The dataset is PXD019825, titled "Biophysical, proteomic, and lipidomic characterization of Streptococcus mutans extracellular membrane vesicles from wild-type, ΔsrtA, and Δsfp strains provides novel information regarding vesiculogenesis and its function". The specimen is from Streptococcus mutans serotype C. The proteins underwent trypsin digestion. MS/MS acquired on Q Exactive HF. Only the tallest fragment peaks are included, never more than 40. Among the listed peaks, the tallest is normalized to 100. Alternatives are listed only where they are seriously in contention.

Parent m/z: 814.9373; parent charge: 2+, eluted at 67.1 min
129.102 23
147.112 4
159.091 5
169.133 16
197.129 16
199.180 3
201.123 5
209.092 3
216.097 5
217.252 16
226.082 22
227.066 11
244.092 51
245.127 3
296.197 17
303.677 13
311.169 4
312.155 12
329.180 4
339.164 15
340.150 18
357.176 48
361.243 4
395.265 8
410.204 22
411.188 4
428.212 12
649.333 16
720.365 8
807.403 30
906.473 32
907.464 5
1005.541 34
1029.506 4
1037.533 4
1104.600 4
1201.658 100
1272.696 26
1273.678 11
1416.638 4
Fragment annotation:
* 147.112 = y1
* 361.243 = y3
* 649.333 = y5
* 720.365 = y6
* 807.403 = y7
* 906.473 = y8
* 1005.541 = y9
* 1104.600 = y10
* 1201.658 = y11
* 1272.696 = y12
* 244.092 = b2
* 357.176 = b3
* 428.212 = b4
* 129.102 = y1-H2O
* 226.082 = b2-H2O
* 227.066 = b2-NH3
* 339.164 = b3-H2O
* 340.150 = b3-NH3
* 410.204 = b4-H2O
* 411.188 = b4-NH3
* 216.097 = a2
* 329.180 = a3
* 169.133 = internal-PV-CO
* 197.129 = internal-PV
* 296.197 = internal-PVV
* 395.265 = internal-PVVV
Best hit: QDIAPVVVSAC(+57.02)QTLK
ID confidence: near certain
Formula: C70H121N19O23S | Matched intensity: 86% | Backbone bonds with an ion: 11 of 14 | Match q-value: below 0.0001 | Protein match: DUF1836 domain-containing protein (IGS65_003490, A0AAX1K5D8) | Protein positions: 115-129 | Order taken from the database: Q1-D2, C11-Q12, T13-L14